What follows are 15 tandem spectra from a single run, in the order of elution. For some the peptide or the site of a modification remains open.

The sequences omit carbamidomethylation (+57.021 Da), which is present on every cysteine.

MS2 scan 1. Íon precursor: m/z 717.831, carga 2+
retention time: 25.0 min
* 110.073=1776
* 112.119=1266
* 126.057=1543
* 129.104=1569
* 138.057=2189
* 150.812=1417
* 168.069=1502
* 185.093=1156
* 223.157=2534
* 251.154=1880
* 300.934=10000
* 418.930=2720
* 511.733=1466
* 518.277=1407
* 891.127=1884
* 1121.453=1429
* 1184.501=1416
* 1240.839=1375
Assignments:
m/z 1184.501: y10
m/z 251.154: b2 +HI
m/z 223.157: a2
m/z 110.073: Imm-H
Candidates, best first: {"HIADDCQTVM(ox)TK": "60%"}
Neutral mass: 1433.647 Da

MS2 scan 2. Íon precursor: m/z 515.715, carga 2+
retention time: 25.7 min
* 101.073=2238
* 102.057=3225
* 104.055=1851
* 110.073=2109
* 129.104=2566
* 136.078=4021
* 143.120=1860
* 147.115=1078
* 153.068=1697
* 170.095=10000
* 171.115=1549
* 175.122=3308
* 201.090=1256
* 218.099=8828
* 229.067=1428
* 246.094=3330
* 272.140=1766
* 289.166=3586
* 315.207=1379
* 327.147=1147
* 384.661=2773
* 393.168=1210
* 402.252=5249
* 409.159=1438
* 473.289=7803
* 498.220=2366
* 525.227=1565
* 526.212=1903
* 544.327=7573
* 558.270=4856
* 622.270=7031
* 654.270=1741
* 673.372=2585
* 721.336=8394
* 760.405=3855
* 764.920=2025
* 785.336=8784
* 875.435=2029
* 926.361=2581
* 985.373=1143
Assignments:
m/z 175.122: y1 +R
m/z 622.270: y5
m/z 785.336: y6 +Y
m/z 393.168: y6++
m/z 246.094: b2 +NM
m/z 409.159: b3 +Y
m/z 558.270: y5-CH4SO
m/z 721.336: y6-CH4SO
m/z 384.661: y6-NH3++
m/z 229.067: b2-NH3
m/z 218.099: a2
m/z 102.057: Imm-E
m/z 104.055: Imm-M
m/z 136.078: Imm-Y
Candidates, best first: {"NMYGM(ox)NER": "90%"}
Theoretical neutral mass: 1029.4008 Da; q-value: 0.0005; Neutral mass: 1029.415 Da; Order not fixed by the main ion series: N1-M2, G4-E7

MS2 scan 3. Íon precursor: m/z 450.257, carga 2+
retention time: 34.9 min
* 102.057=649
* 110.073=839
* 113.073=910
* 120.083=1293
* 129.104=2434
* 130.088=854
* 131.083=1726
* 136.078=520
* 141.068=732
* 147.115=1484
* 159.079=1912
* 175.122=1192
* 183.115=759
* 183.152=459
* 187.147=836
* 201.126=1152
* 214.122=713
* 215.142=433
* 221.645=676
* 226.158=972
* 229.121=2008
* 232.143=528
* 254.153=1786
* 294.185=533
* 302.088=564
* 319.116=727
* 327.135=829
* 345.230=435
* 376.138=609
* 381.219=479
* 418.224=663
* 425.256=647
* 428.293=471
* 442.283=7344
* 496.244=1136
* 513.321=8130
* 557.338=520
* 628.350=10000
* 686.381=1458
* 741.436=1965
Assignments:
m/z 175.122: y1 +R
m/z 232.143: y2 +G
m/z 345.230: y3 +I
m/z 442.283: y4 +P
m/z 221.645: y4++
m/z 513.321: y5 +A
m/z 628.350: y6 +D
m/z 741.436: y7 +I
m/z 159.079: b2 +GT
m/z 425.256: y4-NH3
m/z 141.068: b2-H2O
m/z 254.153: b3-H2O
m/z 131.083: a2
m/z 187.147: internal-TI-CO
m/z 201.126: internal-ID-CO
m/z 215.142: internal-TI
m/z 229.121: internal-ID
Candidates, best first: {"GTIDAPIGR": "99%"}
Theoretical neutral mass: 898.4872 Da; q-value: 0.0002; Neutral mass: 898.499 Da; Order not fixed by the main ion series: G1-T2

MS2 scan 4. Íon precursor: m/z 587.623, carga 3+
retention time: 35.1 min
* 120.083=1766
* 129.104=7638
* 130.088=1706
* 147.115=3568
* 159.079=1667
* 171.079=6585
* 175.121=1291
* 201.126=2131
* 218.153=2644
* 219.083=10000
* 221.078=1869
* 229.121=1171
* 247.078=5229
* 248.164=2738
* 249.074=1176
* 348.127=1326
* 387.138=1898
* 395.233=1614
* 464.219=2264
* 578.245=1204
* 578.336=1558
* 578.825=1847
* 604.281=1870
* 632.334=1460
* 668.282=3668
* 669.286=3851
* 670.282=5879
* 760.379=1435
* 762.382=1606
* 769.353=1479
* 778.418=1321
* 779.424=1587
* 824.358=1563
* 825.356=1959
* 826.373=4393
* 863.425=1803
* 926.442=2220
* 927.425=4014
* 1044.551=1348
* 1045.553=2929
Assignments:
m/z 147.115: y1 +K
m/z 632.334: y5
m/z 130.088: y1-NH3
m/z 826.373: b7-H2O
Candidates, best first: {"QDREVTDADVEENIK": "60%"}
Neutral mass: 1759.847 Da

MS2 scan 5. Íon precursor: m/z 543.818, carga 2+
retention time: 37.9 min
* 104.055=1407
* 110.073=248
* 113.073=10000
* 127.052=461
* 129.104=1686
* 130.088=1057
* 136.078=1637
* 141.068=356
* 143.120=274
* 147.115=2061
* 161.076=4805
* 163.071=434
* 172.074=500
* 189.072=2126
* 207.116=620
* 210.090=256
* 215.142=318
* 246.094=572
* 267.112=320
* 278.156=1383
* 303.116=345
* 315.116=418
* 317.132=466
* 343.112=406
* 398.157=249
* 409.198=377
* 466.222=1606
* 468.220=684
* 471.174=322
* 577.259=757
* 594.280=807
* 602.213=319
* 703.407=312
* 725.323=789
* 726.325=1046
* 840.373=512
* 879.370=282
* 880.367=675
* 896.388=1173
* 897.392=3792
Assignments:
m/z 147.115: y1 +K
m/z 703.407: y7
m/z 130.088: y1-NH3
m/z 143.120: a2
Candidates, best first: {"GINVTSTPGIK": "60%"}
Neutral mass: 1085.621 Da

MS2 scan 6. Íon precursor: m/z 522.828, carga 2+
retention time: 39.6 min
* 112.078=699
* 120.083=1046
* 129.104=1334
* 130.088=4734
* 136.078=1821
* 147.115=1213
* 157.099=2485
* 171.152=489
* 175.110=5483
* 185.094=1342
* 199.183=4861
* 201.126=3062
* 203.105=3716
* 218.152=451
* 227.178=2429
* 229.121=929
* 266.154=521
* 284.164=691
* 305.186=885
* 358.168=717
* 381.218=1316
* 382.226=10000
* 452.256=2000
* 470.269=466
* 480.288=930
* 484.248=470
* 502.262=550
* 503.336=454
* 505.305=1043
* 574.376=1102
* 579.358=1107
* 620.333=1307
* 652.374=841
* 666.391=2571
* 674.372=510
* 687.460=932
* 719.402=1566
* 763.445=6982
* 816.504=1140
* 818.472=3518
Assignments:
m/z 147.115: y1 +K
m/z 218.152: y2 +A
m/z 620.333: y6
m/z 719.402: y7 +V
m/z 818.472: y8 +V
m/z 227.178: b2 +II
m/z 129.104: y1-H2O
m/z 130.088: y1-NH3
m/z 201.126: y2-NH3
m/z 199.183: a2
Candidates, best first: {"IIVVSDTVAK": "98%"}
Theoretical neutral mass: 1043.6227 Da; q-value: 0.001; Neutral mass: 1043.641 Da; Order not fixed by the main ion series: S5-V8
Probable second peptide in the scan: DIELASLRK (2+, m/z 522.81): b2 229.121, b3 358.168, y4 503.336, y5 574.376, y6 687.460, y7 816.504

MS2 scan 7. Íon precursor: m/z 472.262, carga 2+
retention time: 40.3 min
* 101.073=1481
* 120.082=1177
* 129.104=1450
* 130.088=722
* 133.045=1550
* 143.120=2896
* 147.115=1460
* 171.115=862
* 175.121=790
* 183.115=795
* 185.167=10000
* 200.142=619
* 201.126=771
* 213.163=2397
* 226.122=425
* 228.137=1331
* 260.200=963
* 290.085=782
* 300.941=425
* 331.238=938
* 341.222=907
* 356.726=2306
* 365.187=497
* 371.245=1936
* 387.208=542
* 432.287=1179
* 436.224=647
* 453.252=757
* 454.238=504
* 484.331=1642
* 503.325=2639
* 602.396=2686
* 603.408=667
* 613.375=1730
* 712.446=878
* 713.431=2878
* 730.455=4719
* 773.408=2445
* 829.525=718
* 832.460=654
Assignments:
m/z 175.121: y1 +R
m/z 371.245: y3 +PV
m/z 484.331: y4 +L
m/z 613.375: y5 +E
m/z 773.408: y6 +C
m/z 387.208: y6++
m/z 171.115: b2 +GL
m/z 143.120: a2
m/z 133.045: Imm-C(cam)
Candidates, best first: {"GLCELPVR": "99%"}
Theoretical neutral mass: 942.4957 Da; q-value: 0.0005; Neutral mass: 942.509 Da; Order not fixed by the main ion series: G1-L2, P6-V7

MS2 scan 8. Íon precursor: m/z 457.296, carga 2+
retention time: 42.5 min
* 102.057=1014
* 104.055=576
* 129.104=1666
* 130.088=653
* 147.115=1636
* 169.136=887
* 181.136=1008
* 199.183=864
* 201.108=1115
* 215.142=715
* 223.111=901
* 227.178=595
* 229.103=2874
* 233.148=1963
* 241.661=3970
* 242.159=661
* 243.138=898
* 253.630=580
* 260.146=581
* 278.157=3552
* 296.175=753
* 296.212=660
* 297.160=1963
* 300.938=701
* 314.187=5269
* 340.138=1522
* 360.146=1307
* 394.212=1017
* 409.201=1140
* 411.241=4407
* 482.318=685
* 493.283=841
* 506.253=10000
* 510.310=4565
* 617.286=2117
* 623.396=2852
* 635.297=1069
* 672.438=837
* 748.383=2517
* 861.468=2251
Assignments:
m/z 147.115: y1 +K
m/z 672.438: y6
m/z 130.088: y1-NH3
Candidates, best first: {"IQAIILDK": "90%"}
Theoretical neutral mass: 912.5644 Da; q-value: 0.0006; Neutral mass: 912.577 Da; Order not fixed by the main ion series: I1-Q2, A3-D7

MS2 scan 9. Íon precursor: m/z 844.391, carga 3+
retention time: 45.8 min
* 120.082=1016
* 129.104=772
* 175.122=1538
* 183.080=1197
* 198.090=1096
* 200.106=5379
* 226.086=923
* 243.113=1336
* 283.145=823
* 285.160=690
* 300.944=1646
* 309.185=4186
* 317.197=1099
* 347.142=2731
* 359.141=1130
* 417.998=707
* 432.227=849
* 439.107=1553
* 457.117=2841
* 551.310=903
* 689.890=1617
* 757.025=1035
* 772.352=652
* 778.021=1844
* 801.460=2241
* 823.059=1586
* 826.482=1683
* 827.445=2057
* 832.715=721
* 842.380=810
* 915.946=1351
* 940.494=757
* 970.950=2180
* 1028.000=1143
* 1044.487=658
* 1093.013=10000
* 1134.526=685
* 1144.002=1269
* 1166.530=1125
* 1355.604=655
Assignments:
m/z 175.122: y1 +R
m/z 317.197: y3 +AA
m/z 432.227: y4 +D
m/z 1355.604: y12
m/z 842.380: y15++ +EQA
m/z 970.950: y18++ +GSI
m/z 1044.487: y19++ +F
m/z 1093.013: y20++ +P
m/z 1166.530: y21++ +M(ox)
m/z 778.021: y21+++
m/z 200.106: b2 +AQ
m/z 347.142: b3 +M(ox)
m/z 1134.526: y21-CH4SO++
m/z 183.080: b2-NH3
m/z 283.145: b3-CH4SO
m/z 823.059: precursor-CH4SO+++
m/z 120.082: Imm-F
Candidates, best first: {"AQM(ox)PFGSIEQAAGEKEYMDDAAR": "90%"}
Theoretical neutral mass: 2530.1104 Da; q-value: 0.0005; Neutral mass: 2530.151 Da; Order not fixed by the main ion series: A1-Q2, G6-I8, E9-A11, A12-D19

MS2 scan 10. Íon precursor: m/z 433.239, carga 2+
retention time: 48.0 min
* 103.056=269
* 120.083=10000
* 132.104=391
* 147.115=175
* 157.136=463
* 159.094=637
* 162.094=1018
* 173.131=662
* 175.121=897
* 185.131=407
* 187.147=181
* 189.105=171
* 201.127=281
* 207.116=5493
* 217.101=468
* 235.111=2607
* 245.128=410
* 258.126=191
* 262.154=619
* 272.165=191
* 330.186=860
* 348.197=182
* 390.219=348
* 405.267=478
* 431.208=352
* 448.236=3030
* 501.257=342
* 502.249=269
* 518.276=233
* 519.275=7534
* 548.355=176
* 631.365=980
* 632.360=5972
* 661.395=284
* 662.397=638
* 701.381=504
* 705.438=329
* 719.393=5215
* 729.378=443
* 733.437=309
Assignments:
m/z 147.115: y1 +K
m/z 390.219: y3 +GW
m/z 518.276: y4 +Q
m/z 631.365: y5 +L
m/z 235.111: b2 +SF
m/z 348.197: b3 +L
m/z 501.257: y4-NH3
m/z 217.101: b2-H2O
m/z 330.186: b3-H2O
m/z 207.116: a2
m/z 120.083: Imm-F
m/z 159.094: Imm-W
Candidates, best first: {"SFLQGWK": "95%"}
Theoretical neutral mass: 864.4494 Da; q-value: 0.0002; Neutral mass: 864.463 Da; Order not fixed by the main ion series: S1-F2, G5-W6
Probable second peptide in the scan: FSIAWSR (2+, m/z 433.74): y1 175.121, y2 262.154, y3 448.236, y4 519.275, y5 632.360, y6 719.393

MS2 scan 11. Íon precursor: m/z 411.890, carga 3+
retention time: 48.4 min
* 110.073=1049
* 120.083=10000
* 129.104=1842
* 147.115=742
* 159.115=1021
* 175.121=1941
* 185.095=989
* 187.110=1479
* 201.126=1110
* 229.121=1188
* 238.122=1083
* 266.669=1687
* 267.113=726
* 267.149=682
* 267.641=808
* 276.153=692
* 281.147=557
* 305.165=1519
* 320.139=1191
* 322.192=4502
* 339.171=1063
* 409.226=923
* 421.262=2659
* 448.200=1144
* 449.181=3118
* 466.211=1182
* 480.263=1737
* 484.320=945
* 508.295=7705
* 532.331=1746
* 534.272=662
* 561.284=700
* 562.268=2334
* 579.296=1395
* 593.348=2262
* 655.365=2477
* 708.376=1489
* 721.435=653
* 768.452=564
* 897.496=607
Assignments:
m/z 175.121: y1 +R
m/z 322.192: y2 +F
m/z 421.262: y3 +V
m/z 508.295: y4 +S
m/z 655.365: y5 +F
m/z 768.452: y6 +L
m/z 897.496: y7 +E
m/z 466.211: b4
m/z 579.296: b5 +L
m/z 305.165: y2-NH3
m/z 320.139: b3-NH3
m/z 448.200: b4-H2O
m/z 449.181: b4-NH3
m/z 561.284: b5-H2O
m/z 562.268: b5-NH3
m/z 281.147: b5-H2O++
m/z 159.115: internal-SV-CO
m/z 187.110: internal-SV
m/z 267.113: internal-HE
m/z 110.073: Imm-H
m/z 120.083: Imm-F
Candidates, best first: {"QAHELFSVFR": "99%"}
Theoretical neutral mass: 1232.6302 Da; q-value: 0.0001; Neutral mass: 1232.648 Da; Order not fixed by the main ion series: Q1-H3
Probable second peptide in the scan: LDLASFR (2+, m/z 411.24): b2 229.121, y3 409.226, y4 480.263, y5 593.348, y6 708.376

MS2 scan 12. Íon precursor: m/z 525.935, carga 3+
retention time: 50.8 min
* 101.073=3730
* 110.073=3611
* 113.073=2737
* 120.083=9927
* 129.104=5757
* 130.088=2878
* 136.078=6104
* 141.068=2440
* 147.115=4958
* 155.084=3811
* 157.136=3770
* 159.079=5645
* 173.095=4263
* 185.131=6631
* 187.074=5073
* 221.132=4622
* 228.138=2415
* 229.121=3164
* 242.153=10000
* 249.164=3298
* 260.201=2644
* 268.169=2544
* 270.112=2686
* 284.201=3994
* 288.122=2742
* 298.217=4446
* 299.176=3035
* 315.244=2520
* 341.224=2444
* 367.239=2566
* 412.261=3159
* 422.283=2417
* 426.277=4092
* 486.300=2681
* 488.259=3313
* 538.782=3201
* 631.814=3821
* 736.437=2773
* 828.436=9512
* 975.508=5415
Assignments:
m/z 147.115: y1 +K
m/z 422.283: y3 +KF
m/z 828.436: y7
m/z 975.508: y8 +F
m/z 488.259: y8++
m/z 538.782: y9++ +T
m/z 631.814: y11++ +DA
m/z 129.104: y1-H2O
m/z 130.088: y1-NH3
m/z 173.095: a2
m/z 270.112: internal-DAT-H2O
m/z 288.122: internal-DAT
m/z 120.083: Imm-F
Candidates, best first: {"EAIDATFGSFDKFK": "90%"}
Theoretical neutral mass: 1574.7617 Da; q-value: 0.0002; Neutral mass: 1574.783 Da; Order not fixed by the main ion series: E1-I3, D4-A5, G8-D11, K12-F13

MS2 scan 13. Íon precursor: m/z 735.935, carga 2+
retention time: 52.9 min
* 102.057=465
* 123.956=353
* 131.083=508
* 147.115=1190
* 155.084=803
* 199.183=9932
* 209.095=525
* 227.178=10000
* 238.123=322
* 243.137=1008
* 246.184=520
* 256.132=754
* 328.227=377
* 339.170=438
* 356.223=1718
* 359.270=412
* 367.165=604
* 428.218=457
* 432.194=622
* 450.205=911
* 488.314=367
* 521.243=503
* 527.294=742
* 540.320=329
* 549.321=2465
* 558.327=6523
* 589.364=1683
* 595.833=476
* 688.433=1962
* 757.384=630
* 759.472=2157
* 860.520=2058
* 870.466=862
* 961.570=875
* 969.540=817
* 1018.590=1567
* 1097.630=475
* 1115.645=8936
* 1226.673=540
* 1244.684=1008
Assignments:
m/z 147.115: y1 +K
m/z 246.184: y2 +V
m/z 359.270: y3 +L
m/z 488.314: y4 +E
m/z 589.364: y5 +T
m/z 688.433: y6 +V
m/z 759.472: y7 +A
m/z 860.520: y8 +T
m/z 961.570: y9 +T
m/z 1018.590: y10 +G
m/z 1115.645: y11 +P
m/z 558.327: y11++
m/z 1244.684: y12 +E
m/z 227.178: b2 +LL
m/z 356.223: b3 +E
m/z 1097.630: y11-H2O
m/z 549.321: y11-H2O++
m/z 1226.673: y12-H2O
m/z 199.183: a2
m/z 328.227: a3
m/z 155.084: internal-PG
m/z 238.123: internal-PGT-H2O
m/z 243.137: internal-LE
m/z 256.132: internal-PGT
m/z 428.218: internal-PGTTA
m/z 102.057: Imm-E
Candidates, best first: {"LLEPGTTAVTELVK": "99%"}
Theoretical neutral mass: 1469.8341 Da; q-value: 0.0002; Neutral mass: 1469.855 Da; Order not fixed by the main ion series: none

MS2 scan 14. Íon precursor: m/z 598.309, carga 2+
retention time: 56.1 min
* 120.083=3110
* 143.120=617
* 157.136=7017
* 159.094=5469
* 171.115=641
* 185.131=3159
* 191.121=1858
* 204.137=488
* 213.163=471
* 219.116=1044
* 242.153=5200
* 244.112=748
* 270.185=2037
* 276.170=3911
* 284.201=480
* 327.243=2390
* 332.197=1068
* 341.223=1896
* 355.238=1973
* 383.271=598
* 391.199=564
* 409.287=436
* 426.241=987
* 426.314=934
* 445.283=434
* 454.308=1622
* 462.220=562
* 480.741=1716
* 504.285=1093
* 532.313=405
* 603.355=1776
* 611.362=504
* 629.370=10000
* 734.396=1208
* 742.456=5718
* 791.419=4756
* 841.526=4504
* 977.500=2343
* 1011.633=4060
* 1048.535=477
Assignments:
m/z 276.170: y2 +TR
m/z 391.199: y3 +D
m/z 504.285: y4 +I
m/z 603.355: y5 +V
m/z 734.396: y6 +M
m/z 791.419: y7 +G
m/z 977.500: y8 +W
m/z 1048.535: y9 +A
m/z 219.116: b2 +FA
m/z 462.220: b4 +WG
m/z 480.741: y8-NH3++
m/z 191.121: a2
m/z 120.083: Imm-F
m/z 159.094: Imm-W
Candidates, best first: {"FAWGMVIDTR": "99%"}
Theoretical neutral mass: 1194.5856 Da; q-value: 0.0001; Neutral mass: 1194.603 Da; Order not fixed by the main ion series: T9-R10
Probable second peptide in the scan: AIGLVLPSLQGK (2+, m/z 598.38): b2 185.131, y2 204.137, b3 242.153, y3 332.197, b4 355.238, y4 445.283, b5 454.308, y5 532.313, y6 629.370, y7 742.456, y8 841.526, y10 1011.633

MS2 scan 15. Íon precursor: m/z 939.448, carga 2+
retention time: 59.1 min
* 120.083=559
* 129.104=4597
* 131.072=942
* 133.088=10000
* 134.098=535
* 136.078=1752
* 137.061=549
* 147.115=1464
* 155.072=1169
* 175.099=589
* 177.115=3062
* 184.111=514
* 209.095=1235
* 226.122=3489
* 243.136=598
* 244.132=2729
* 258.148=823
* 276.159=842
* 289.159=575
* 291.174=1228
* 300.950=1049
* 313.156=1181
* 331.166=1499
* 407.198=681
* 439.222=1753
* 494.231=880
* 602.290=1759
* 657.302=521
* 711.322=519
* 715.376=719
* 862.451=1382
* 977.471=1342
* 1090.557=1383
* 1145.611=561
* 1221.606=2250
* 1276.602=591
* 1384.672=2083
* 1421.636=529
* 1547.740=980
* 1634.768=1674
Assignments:
m/z 147.115: y1 +K
m/z 276.159: y2 +E
m/z 439.222: y3 +Y
m/z 602.290: y4 +Y
m/z 715.376: y5 +L
m/z 862.451: y6 +F
m/z 977.471: y7 +D
m/z 1090.557: y8 +L
m/z 1221.606: y9 +M
m/z 1384.672: y10 +Y
m/z 1547.740: y11 +Y
m/z 1634.768: y12 +S
m/z 244.132: b2 +DK
m/z 331.166: b3 +S
m/z 494.231: b4 +Y
m/z 657.302: b5 +Y
m/z 1276.602: b10
m/z 129.104: y1-H2O
m/z 258.148: y2-H2O
m/z 226.122: b2-H2O
m/z 313.156: b3-H2O
m/z 120.083: Imm-F
m/z 136.078: Imm-Y
Candidates, best first: {"DKSYYMLDFLYYEK": "99%"}
Theoretical neutral mass: 1876.8593 Da; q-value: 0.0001; Neutral mass: 1876.881 Da; Order not fixed by the main ion series: D1-K2

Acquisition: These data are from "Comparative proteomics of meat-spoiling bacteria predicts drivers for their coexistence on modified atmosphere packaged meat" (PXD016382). Experimental condition: material: bacterial cells; medium: meat simulation medium; time: exponential growth phase. The proteins were cleaved with trypsin. Acquired on Q Exactive HF-X with HCD.